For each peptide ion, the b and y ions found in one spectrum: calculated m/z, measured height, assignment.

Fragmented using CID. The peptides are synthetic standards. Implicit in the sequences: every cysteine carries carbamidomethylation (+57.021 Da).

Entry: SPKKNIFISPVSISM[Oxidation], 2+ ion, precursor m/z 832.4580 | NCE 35
253.085, 7 <y2>
313.187, 5 <b3>
366.169, 5 <y3>
408.242, 1 <b7 2+>
441.282, 3 <b4>
453.201, 12 <y4>
508.300, 2 <b9 2+>
552.270, 6 <y5>
555.325, 7 <b5>
606.361, 9 <b11 2+>
649.323, 61 <y6>
668.409, 47 <b6>
676.368, 3 <y12 2+>
706.419, 36 <b13 2+>
736.355, 80 <y7>
740.416, 51 <y13 2+>
749.935, 54 <b14 2+>
815.477, 44 <b7>
849.439, 4 <y8>
928.561, 100 <b8>
996.507, 24 <y9>
1015.594, 47 <b9>
1109.591, 4 <y10>
1112.646, 2 <b10>
1211.715, 28 <b11>
1223.634, 3 <y11>
1298.747, 8 <b12>
1351.729, 7 <y12>
1411.831, 10 <b13>
1479.824, 1 <y13>
1498.863, 5 <b14>
1576.877, 1 <y14>

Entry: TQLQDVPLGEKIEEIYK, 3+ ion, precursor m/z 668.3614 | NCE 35
212.134, 1 <y3 2+>
230.114, 7 <b2>
310.176, 1 <y2>
341.176, 1 <y5 2+>
343.198, 3 <b3>
423.260, 1 <y3>
461.766, 1 <y7 2+>
471.256, 1 <b4>
552.303, 1 <y4>
554.798, 1 <y9 2+>
586.283, 2 <b5>
605.327, 1 <b11 2+>
611.340, 1 <y10 2+>
659.866, 8 <y11 2+>
681.345, 1 <y5>
685.352, 1 <b6>
709.401, 9 <y12 2+>
726.391, 1 <b13 2+>
766.914, 15 <y13 2+>
782.404, 1 <b7>
790.912, 1 <b14 2+>
794.429, 1 <y6>
830.943, 27 <y14 2+>
847.454, 1 <b15 2+>
887.485, 100 <y15 2+>
895.488, 1 <b8>
922.524, 1 <y7>
928.986, 1 <b16 2+>
951.515, 1 <y16 2+>
952.510, 1 <b9>
1051.567, 1 <y8>
1081.552, 1 <b10>
1108.589, 1 <y9>
1221.672, 1 <y10>
1318.725, 1 <y11>
1322.731, 1 <b12>
1417.794, 1 <y12>
1532.821, 1 <y13>

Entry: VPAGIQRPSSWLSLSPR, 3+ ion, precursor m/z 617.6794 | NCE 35
175.119, 1 <y1>
197.128, 2 <b2>
268.166, 2 <b3>
272.172, 1 <y2>
280.164, 1 <y5 2+>
325.187, 1 <b4>
336.706, 1 <y6 2+>
359.204, 4 <y3>
361.719, 2 <b7 2+>
410.245, 2 <b8 2+>
429.745, 1 <y7 2+>
438.271, 2 <b5>
472.288, 5 <y4>
473.261, 1 <y8 2+>
559.320, 19 <y5>
565.304, 3 <y10 2+>
566.330, 1 <b6>
590.317, 7 <b11 2+>
643.354, 6 <y11 2+>
646.859, 5 <b12 2+>
672.404, 5 <y6>
690.375, 2 <b13 2+>
707.383, 21 <y12 2+>
722.431, 1 <b7>
746.917, 1 <b14 2+>
763.926, 10 <y13 2+>
790.433, 2 <b15 2+>
792.436, 44 <y14 2+>
819.484, 1 <b8>
827.955, 100 <y15 2+>
858.483, 2 <y7>
876.481, 24 <y16 2+>
906.516, 1 <b9>
993.548, 1 <b10>
1032.547, 1 <y9>
1129.600, 1 <y10>
1179.627, 1 <b11>
1292.711, 1 <b12>